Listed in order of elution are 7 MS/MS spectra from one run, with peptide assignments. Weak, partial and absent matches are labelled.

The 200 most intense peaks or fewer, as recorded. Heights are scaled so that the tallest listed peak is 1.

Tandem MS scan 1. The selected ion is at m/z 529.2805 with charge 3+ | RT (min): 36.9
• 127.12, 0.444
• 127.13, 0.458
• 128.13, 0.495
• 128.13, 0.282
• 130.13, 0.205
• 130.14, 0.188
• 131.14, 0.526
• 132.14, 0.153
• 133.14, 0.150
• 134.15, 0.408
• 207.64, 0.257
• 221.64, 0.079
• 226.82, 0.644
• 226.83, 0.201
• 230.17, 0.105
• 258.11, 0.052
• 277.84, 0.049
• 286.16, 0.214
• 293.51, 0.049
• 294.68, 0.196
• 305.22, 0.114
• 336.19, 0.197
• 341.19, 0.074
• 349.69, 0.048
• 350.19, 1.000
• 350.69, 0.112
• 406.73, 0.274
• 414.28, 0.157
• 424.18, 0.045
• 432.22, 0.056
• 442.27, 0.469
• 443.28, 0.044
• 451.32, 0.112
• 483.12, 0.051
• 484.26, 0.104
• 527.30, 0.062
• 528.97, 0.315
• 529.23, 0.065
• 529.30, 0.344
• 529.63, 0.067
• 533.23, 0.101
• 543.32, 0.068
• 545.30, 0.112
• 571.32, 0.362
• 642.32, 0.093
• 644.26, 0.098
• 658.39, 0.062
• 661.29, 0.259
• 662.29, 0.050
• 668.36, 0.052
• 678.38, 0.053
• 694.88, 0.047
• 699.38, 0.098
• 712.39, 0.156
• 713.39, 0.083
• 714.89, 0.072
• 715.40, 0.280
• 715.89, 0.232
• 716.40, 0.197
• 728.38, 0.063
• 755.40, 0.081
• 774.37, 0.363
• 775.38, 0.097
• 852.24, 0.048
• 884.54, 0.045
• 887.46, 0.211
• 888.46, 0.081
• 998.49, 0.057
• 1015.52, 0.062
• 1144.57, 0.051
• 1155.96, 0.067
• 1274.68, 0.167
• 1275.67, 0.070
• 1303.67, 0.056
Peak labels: [(533.23, "y5"), (661.29, "y6 +Q"), (774.37, "y7 +L"), (887.46, "y8 +L"), (1015.52, "y9 +Q"), (1144.57, "y10 +E"), (442.27, "b1 +[TMTpro]-H"), (221.64, "b1++"), (571.32, "b2 +E"), (286.16, "b2++"), (699.38, "b3 +Q"), (350.19, "b3++"), (406.73, "b4++ +L"), (644.26, "y6-NH3"), (998.49, "y9-NH3"), (341.19, "b3-H2O++"), (414.28, "a1"), (543.32, "a2"), (258.11, "internal EQ"), (305.22, "tag ion"), (127.12, "reporter ion"), (127.13, "reporter ion"), (128.13, "reporter ion"), (128.13, "reporter ion"), (130.13, "reporter ion"), (130.14, "reporter ion"), (131.14, "reporter ion"), (132.14, "reporter ion"), (133.14, "reporter ion"), (134.15, "reporter ion"), (350.69, "b3++ isotope"), (443.28, "b1 isotope"), (662.29, "y6 isotope"), (775.38, "y7 isotope"), (888.46, "y8 isotope")]
Peptide matches: {"[TMTpro]-HEQLLQERN[Deamidated]GG": "90%"}
PTMs: a TMTpro tag on the N-terminus and deamidation on N9 | Calculated monoisotopic mass: 1584.8181 Da | Precursor mass error: +1.0 ppm | Precursor neutral mass: 1584.820 Da

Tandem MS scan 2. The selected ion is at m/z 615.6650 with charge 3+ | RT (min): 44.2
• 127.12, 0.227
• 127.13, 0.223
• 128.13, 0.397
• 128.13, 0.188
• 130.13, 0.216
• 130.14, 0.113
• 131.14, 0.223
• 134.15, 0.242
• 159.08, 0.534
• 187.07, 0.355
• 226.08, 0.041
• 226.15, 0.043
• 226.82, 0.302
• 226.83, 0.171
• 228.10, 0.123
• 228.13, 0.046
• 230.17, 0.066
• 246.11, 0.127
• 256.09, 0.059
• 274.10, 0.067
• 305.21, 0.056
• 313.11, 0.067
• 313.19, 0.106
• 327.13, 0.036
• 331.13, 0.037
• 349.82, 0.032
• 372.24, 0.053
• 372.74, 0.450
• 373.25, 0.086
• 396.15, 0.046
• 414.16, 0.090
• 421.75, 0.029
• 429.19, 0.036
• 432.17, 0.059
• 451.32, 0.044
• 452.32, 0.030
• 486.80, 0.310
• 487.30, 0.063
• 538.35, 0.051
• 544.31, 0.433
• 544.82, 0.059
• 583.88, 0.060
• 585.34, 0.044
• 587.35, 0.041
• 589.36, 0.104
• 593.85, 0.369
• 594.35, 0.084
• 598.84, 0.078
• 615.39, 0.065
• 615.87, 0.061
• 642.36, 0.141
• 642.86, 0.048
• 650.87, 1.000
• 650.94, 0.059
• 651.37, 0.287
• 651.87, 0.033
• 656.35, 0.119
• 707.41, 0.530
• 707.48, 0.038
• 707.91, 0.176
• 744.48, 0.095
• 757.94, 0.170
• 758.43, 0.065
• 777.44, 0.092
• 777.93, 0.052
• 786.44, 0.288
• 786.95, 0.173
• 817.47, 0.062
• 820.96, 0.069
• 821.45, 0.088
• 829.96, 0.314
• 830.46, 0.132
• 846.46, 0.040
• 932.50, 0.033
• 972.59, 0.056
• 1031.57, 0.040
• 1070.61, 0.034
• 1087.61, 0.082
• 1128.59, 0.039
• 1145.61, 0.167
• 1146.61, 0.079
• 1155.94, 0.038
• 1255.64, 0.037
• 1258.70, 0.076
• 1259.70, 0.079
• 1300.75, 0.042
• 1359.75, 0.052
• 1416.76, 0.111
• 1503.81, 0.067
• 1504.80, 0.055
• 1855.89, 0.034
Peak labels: [(744.48, "y3 +HK[TMTpro]R"), (372.74, "y3++"), (972.59, "y5 +ID"), (486.80, "y5++"), (1087.61, "y6 +D"), (544.31, "y6++"), (593.85, "y7++ +V"), (650.87, "y8++ +N"), (707.41, "y9++ +I"), (757.94, "y10++ +T"), (786.44, "y11++ +G"), (829.96, "y12++ +S"), (187.07, "b2 +DA"), (274.10, "b3 +S"), (331.13, "b4 +G"), (432.17, "b5 +T"), (421.75, "y4-NH3++"), (642.36, "y8-NH3++"), (777.44, "y11-H2O++"), (777.93, "y11-NH3++"), (820.96, "y12-H2O++"), (821.45, "y12-NH3++"), (256.09, "b3-H2O"), (313.11, "b4-H2O"), (414.16, "b5-H2O"), (159.08, "a2"), (246.11, "a3"), (228.13, "internal IN"), (305.21, "tag ion"), (127.12, "reporter ion"), (127.13, "reporter ion"), (128.13, "reporter ion"), (128.13, "reporter ion"), (130.13, "reporter ion"), (130.14, "reporter ion"), (131.14, "reporter ion"), (134.15, "reporter ion"), (373.25, "y3++ isotope"), (487.30, "y5++ isotope"), (544.82, "y6++ isotope"), (594.35, "y7++ isotope"), (642.86, "y8-NH3++ isotope"), (651.37, "y8++ isotope"), (651.87, "y8++ 2nd isotope"), (707.91, "y9++ isotope"), (758.43, "y10++ isotope"), (786.95, "y11++ isotope"), (830.46, "y12++ isotope")]
Peptide matches: {"DASGTINVDIDHK[TMTpro]R": "99%"}
PTMs: a TMTpro tag on K13 | Calculated monoisotopic mass: 1843.9713 Da | Precursor mass error: +1.0 ppm | Precursor neutral mass: 1843.973 Da

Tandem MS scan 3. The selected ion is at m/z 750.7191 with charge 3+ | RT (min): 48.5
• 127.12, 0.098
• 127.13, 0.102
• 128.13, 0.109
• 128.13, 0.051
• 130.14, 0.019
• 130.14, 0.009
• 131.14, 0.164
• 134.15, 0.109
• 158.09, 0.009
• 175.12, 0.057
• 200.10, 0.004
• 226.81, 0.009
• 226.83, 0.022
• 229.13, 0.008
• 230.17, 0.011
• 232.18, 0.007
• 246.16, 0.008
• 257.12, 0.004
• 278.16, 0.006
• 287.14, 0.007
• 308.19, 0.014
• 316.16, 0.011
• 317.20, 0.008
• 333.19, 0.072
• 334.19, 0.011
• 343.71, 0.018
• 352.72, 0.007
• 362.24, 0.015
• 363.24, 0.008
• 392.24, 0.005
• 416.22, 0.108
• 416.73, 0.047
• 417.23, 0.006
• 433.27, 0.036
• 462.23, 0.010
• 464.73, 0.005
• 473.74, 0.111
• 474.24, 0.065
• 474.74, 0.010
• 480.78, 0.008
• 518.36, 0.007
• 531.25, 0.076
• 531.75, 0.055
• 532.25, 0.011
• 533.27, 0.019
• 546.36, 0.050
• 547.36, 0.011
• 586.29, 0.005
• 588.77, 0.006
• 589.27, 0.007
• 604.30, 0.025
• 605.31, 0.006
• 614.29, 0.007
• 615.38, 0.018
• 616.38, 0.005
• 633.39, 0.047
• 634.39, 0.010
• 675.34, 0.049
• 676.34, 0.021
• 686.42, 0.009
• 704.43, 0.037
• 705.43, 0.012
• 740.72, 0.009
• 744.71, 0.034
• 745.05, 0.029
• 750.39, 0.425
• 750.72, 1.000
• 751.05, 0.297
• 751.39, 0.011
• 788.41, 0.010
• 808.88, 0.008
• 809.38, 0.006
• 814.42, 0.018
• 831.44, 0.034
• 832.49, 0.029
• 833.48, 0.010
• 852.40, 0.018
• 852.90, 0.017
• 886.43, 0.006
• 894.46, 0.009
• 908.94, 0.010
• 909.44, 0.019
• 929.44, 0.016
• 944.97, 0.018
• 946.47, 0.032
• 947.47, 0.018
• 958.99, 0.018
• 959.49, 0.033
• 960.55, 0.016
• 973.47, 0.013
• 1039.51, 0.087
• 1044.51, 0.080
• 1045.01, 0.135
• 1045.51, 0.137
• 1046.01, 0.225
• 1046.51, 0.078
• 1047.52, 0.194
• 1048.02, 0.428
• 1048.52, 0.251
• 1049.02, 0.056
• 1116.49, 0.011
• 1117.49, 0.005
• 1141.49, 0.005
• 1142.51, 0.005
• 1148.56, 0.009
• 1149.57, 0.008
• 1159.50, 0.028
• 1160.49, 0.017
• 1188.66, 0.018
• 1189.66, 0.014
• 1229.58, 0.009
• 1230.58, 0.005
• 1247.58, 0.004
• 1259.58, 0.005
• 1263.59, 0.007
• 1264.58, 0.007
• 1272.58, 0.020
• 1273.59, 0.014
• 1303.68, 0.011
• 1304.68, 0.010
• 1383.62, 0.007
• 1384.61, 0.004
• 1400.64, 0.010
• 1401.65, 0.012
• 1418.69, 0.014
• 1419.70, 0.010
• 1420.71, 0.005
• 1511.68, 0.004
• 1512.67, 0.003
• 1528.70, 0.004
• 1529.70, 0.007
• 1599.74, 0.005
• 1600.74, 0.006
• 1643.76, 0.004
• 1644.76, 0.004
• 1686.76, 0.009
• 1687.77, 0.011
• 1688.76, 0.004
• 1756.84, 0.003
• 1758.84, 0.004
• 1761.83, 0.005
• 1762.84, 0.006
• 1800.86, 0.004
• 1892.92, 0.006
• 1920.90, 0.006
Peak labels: [(175.12, "y1 +R"), (246.16, "y2 +A"), (333.19, "y3 +S"), (462.23, "y4 +E"), (533.27, "y5 +A"), (604.30, "y6 +A"), (675.34, "y7 +A"), (831.44, "y8 +R"), (416.22, "y8++"), (946.47, "y9 +D"), (473.74, "y9++"), (531.25, "y10++ +D"), (588.77, "y11++ +D"), (808.88, "y15++"), (852.40, "y16++ +S"), (908.94, "y17++ +I"), (362.24, "b1 +[TMTpro]-G"), (433.27, "b2 +A"), (546.36, "b3 +I"), (633.39, "b4 +S"), (704.43, "b5 +A"), (832.49, "b6 +Q"), (960.55, "b7 +Q"), (1188.66, "b9 +LD"), (1303.68, "b10 +D"), (894.46, "b15++"), (958.99, "b16++ +E"), (158.09, "y1-NH3"), (229.13, "y2-NH3"), (316.16, "y3-NH3"), (586.29, "y6-H2O"), (814.42, "y8-NH3"), (929.44, "y9-NH3"), (464.73, "y9-H2O++"), (1159.50, "y11-NH3"), (1272.58, "y12-NH3"), (1400.64, "y13-NH3"), (1528.70, "y14-NH3"), (1599.74, "y15-NH3"), (1686.76, "y16-NH3"), (615.38, "b4-H2O"), (686.42, "b5-H2O"), (518.36, "a3"), (744.71, "precursor-NH3+++"), (750.39, "precursor+++"), (200.10, "internal AQ"), (257.12, "internal QQ"), (287.14, "internal SAQ"), (127.12, "reporter ion"), (127.13, "reporter ion"), (128.13, "reporter ion"), (128.13, "reporter ion"), (130.14, "reporter ion"), (130.14, "reporter ion"), (131.14, "reporter ion"), (134.15, "reporter ion"), (334.19, "y3 isotope"), (416.73, "y8++ isotope"), (417.23, "y8++ 2nd isotope"), (474.24, "y9++ isotope"), (474.74, "y9++ 2nd isotope"), (531.75, "y10++ isotope"), (532.25, "y10++ 2nd isotope"), (547.36, "b3 isotope"), (589.27, "y11++ isotope"), (605.31, "y6 isotope"), (616.38, "b4-H2O isotope"), (634.39, "b4 isotope"), (676.34, "y7 isotope"), (705.43, "b5 isotope"), (745.05, "precursor-NH3+++ isotope"), (750.72, "precursor+++ isotope"), (751.05, "precursor+++ 2nd isotope"), (751.39, "precursor+++ 3rd isotope"), (809.38, "y15++ isotope"), (852.90, "y16++ isotope"), (909.44, "y17++ isotope"), (947.47, "y9 isotope"), (959.49, "b16++ isotope"), (1160.49, "y11-NH3 isotope"), (1189.66, "b9 isotope"), (1273.59, "y12-NH3 isotope"), (1304.68, "b10 isotope"), (1401.65, "y13-NH3 isotope"), (1529.70, "y14-NH3 isotope"), (1600.74, "y15-NH3 isotope"), (1687.77, "y16-NH3 isotope"), (1688.76, "y16-NH3 2nd isotope")]
Peptide matches: {"[TMTpro]-GAISAQQLDDDRAAAESAR via the M+1 peak": "99%"}
PTMs: a TMTpro tag on the N-terminus | Calculated monoisotopic mass: 2248.1368 Da | Precursor neutral mass: 2249.135 Da (M+1 peak)

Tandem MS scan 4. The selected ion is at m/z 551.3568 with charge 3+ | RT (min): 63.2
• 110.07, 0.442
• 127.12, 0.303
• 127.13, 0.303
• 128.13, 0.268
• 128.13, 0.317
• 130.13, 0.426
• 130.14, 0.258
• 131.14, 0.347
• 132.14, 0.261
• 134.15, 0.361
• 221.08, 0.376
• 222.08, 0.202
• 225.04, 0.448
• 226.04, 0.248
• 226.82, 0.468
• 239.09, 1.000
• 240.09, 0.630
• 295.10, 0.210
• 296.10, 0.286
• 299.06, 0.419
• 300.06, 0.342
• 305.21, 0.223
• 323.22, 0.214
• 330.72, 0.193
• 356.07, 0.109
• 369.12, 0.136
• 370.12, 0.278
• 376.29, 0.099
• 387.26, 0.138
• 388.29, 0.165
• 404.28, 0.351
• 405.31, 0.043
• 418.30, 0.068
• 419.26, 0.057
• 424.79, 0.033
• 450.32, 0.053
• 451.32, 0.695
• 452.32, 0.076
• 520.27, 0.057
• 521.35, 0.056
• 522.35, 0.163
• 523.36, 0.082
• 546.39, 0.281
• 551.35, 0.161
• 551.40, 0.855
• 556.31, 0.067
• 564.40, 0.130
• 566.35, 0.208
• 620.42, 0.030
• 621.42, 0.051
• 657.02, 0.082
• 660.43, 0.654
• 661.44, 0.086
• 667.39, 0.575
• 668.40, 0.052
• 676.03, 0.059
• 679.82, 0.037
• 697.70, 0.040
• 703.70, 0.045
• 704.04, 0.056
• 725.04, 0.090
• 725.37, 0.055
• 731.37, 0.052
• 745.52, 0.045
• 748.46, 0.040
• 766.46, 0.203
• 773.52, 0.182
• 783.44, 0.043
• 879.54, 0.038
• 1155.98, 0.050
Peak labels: [(451.32, "y1 +K[TMTpro]"), (566.35, "y2 +D"), (667.39, "y3 +T"), (766.46, "y4 +V"), (879.54, "y5 +L"), (546.39, "b2 +K[TMTpro]L"), (660.43, "b3 +N"), (330.72, "b3++"), (773.52, "b4 +L"), (387.26, "b4++"), (748.46, "y4-H2O"), (405.31, "a1"), (745.52, "a4"), (551.35, "precursor+++"), (305.21, "tag ion"), (127.12, "reporter ion"), (127.13, "reporter ion"), (128.13, "reporter ion"), (128.13, "reporter ion"), (130.13, "reporter ion"), (130.14, "reporter ion"), (131.14, "reporter ion"), (132.14, "reporter ion"), (134.15, "reporter ion"), (452.32, "y1 isotope"), (661.44, "b3 isotope"), (668.40, "y3 isotope")]
Peptide matches: {"K[TMTpro]LNLLVTDK[TMTpro]": "90%", "[TMTpro]-KLNLLVTDK[TMTpro]": "5%"}
These differ only in where the modification sits.
PTMs: a TMTpro tag on K1 and a TMTpro tag on K9 | Calculated monoisotopic mass: 1651.0529 Da | Precursor mass error: -2.6 ppm | Precursor neutral mass: 1651.049 Da

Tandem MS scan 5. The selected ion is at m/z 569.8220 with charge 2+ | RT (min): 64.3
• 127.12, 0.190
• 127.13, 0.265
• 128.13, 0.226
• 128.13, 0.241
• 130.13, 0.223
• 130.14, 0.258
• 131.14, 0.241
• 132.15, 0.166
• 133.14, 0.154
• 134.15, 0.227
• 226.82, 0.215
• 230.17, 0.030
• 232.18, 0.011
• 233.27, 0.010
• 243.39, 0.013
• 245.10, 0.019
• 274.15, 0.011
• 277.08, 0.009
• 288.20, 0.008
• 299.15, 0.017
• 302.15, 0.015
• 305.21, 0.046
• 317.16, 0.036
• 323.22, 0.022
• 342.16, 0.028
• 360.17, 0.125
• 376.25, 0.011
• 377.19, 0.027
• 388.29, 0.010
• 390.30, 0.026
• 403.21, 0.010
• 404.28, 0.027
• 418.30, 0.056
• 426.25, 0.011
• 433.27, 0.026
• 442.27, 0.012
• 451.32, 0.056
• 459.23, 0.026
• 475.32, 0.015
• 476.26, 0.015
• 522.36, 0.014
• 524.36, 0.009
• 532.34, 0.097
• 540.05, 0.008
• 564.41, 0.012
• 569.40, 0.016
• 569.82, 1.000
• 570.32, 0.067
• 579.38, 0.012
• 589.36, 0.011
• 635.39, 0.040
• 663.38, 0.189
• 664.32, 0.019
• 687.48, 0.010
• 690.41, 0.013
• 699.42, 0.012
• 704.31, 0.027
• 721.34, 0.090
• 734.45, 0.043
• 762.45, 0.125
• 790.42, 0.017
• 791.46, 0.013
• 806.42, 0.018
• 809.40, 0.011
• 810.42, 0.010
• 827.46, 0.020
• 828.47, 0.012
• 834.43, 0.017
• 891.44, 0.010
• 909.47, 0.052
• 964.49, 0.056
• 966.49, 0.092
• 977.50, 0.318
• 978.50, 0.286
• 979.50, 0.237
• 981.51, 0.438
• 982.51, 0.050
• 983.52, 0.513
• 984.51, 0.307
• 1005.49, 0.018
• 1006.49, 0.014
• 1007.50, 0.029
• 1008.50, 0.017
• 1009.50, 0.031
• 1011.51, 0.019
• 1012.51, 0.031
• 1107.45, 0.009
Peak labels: [(377.19, "y2 +W[Oxidation]R"), (476.26, "y3 +V"), (664.32, "y5 +GM"), (721.34, "y6 +G"), (418.30, "b1 +[TMTpro]-L"), (475.32, "b2 +G"), (532.34, "b3 +G"), (663.38, "b4 +M"), (762.45, "b5 +V"), (360.17, "y2-NH3"), (459.23, "y3-NH3"), (704.31, "y6-NH3"), (390.30, "a1"), (635.39, "a4"), (734.45, "a5"), (569.82, "precursor++"), (305.21, "tag ion"), (127.12, "reporter ion"), (127.13, "reporter ion"), (128.13, "reporter ion"), (128.13, "reporter ion"), (130.13, "reporter ion"), (130.14, "reporter ion"), (131.14, "reporter ion"), (132.15, "reporter ion"), (133.14, "reporter ion"), (134.15, "reporter ion"), (570.32, "precursor++ isotope")]
Peptide matches: {"[TMTpro]-LGGMVW[Oxidation]R": "65%"}
Precursor neutral mass: 1137.629 Da

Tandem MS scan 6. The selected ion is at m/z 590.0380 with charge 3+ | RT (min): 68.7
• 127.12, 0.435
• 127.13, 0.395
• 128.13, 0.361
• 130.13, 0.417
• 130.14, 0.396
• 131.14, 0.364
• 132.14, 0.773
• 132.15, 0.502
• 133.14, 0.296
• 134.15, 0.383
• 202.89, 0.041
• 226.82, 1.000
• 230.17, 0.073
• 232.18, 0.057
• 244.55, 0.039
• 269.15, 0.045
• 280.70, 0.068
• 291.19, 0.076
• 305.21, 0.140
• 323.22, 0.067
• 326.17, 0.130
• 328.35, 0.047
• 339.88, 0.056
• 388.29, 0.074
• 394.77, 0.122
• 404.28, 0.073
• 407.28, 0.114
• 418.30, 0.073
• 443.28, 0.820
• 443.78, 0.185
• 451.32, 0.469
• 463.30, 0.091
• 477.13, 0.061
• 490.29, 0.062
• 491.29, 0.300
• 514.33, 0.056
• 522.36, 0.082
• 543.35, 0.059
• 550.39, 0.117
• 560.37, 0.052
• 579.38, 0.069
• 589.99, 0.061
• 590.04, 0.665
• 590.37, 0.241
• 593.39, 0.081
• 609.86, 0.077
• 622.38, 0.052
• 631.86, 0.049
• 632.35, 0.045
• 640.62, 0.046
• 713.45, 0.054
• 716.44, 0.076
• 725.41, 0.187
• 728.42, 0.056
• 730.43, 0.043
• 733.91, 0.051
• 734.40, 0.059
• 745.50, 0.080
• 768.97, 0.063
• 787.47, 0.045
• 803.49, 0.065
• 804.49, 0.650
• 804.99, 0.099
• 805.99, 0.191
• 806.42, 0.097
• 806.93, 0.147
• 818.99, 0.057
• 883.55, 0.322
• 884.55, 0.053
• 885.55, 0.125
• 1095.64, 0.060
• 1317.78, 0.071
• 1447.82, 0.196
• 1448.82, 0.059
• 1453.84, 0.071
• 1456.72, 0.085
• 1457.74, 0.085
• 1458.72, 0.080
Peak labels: [(451.32, "y1 +K[TMTpro]"), (550.39, "y2 +V"), (713.45, "y3 +Y"), (883.55, "y5 +GL"), (1095.64, "y7 +PN[Deamidated]"), (404.28, "b1 +[TMTpro]-V"), (280.70, "b2++ +R"), (885.55, "b5 +IPN[Deamidated]"), (443.28, "b5++"), (609.86, "b8++ +GLY"), (1317.78, "b9 +V"), (543.35, "b2-NH3"), (590.04, "precursor+++"), (884.55, "precursor++"), (326.17, "internal IPN[Deamidated]"), (305.21, "tag ion"), (127.12, "reporter ion"), (127.13, "reporter ion"), (128.13, "reporter ion"), (130.13, "reporter ion"), (130.14, "reporter ion"), (131.14, "reporter ion"), (132.14, "reporter ion"), (132.15, "reporter ion"), (133.14, "reporter ion"), (134.15, "reporter ion"), (443.78, "b5++ isotope")]
Peptide matches: {"[TMTpro]-VRIPN[Deamidated]GLYVK[TMTpro]": "99%"}
PTMs: a TMTpro tag on the N-terminus, deamidation on N5 and a TMTpro tag on K10 | Calculated monoisotopic mass: 1767.0904 Da | Precursor mass error: +1.0 ppm | Protein's organism: Bdellovibrio bacteriovorus | Precursor neutral mass: 1767.092 Da

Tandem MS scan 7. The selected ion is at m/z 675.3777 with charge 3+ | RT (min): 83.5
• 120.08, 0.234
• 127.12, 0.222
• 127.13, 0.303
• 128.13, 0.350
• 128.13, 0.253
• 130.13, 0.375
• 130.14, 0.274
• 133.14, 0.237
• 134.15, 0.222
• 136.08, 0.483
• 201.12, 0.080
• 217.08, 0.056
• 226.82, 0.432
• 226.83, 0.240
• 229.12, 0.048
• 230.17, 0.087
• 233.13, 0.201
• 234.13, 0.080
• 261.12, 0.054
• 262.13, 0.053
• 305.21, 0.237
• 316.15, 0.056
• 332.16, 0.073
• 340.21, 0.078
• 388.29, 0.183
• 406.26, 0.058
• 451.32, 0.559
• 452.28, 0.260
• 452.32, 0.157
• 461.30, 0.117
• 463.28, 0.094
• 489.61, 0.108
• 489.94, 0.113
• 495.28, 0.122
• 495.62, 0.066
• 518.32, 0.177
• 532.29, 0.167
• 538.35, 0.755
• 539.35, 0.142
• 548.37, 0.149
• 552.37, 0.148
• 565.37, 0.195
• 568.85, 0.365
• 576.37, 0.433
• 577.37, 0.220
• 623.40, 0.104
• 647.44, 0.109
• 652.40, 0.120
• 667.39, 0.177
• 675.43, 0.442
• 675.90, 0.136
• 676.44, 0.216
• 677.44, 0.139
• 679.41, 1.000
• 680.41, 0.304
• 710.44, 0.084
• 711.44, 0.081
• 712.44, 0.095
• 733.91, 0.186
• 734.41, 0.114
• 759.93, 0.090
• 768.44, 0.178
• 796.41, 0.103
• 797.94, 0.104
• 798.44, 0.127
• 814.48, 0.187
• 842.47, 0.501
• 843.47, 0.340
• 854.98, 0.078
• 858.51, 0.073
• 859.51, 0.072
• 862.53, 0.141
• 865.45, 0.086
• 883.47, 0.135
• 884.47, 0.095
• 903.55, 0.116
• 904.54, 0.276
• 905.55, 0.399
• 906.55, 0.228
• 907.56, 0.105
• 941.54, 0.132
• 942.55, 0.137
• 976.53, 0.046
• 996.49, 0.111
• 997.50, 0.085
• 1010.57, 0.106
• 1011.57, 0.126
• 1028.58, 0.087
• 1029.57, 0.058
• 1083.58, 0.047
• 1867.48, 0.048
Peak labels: [(451.32, "y1 +K[TMTpro]"), (538.35, "y2 +S"), (667.39, "y3 +Q[Deamidated]"), (768.44, "y4 +T"), (883.47, "y5 +D"), (1083.58, "y7 +SL"), (452.28, "b1 +[TMTpro]-F"), (565.37, "b2 +L"), (679.41, "b3 +N"), (842.47, "b4 +Y"), (941.54, "b5 +V"), (1028.58, "b6 +S"), (865.45, "y5-H2O"), (1010.57, "b6-H2O"), (814.48, "a4"), (201.12, "internal SL"), (217.08, "internal DT"), (229.12, "internal LD"), (316.15, "internal SLD"), (120.08, "immonium F"), (136.08, "immonium Y"), (305.21, "tag ion"), (127.12, "reporter ion"), (127.13, "reporter ion"), (128.13, "reporter ion"), (128.13, "reporter ion"), (130.13, "reporter ion"), (130.14, "reporter ion"), (133.14, "reporter ion"), (134.15, "reporter ion"), (452.32, "y1 isotope"), (539.35, "y2 isotope"), (680.41, "b3 isotope"), (843.47, "b4 isotope"), (884.47, "y5 isotope"), (942.55, "b5 isotope"), (1011.57, "b6-H2O isotope"), (1029.57, "b6 isotope")]
Peptide matches: {"[TMTpro]-FLNYVSLDTQ[Deamidated]SK[TMTpro]": "99%"}
PTMs: a TMTpro tag on the N-terminus, deamidation on Q10 and a TMTpro tag on K12 | Calculated monoisotopic mass: 2023.1123 Da | Precursor mass error: -0.5 ppm | Precursor neutral mass: 2023.111 Da

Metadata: The sample was digested using trypsin. Measured on Orbitrap Fusion Lumos.